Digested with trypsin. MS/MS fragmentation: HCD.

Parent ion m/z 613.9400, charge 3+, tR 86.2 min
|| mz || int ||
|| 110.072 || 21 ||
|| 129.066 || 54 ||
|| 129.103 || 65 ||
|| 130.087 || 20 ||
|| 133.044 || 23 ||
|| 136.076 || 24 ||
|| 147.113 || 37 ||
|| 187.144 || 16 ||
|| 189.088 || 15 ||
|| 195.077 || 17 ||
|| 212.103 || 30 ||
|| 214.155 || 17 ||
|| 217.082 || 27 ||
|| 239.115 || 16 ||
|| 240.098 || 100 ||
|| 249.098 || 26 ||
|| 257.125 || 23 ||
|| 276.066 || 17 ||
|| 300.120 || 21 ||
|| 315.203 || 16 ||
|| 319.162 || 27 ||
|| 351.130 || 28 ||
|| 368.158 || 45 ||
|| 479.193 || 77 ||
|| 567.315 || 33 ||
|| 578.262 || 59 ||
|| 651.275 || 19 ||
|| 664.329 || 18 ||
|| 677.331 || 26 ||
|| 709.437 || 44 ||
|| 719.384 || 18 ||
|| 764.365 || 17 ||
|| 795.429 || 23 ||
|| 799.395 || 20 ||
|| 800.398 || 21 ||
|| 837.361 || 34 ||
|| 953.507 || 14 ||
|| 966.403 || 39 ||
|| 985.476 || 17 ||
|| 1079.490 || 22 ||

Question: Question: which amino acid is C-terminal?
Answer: Lysine, K.

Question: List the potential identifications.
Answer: [Gln->pyro-Glu]-QQQQQHIEC[Carbamidomethyl]VVC[Carbamidomethyl]GDK, probability 90%

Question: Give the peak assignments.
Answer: imm H (110.072), y1-H2O (129.103), y1-NH3 (130.087), imm C(cam) (133.044), y1 (147.113), a2 (212.103), b2 (240.098), int(QQ) (257.125), y3 (319.162), b3-NH3 (351.130), b3 (368.158), y4 (479.193), y5 (578.262), y6 (677.331), y7 (837.361), y8 (966.403), y9 (1079.490)

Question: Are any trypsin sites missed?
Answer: None.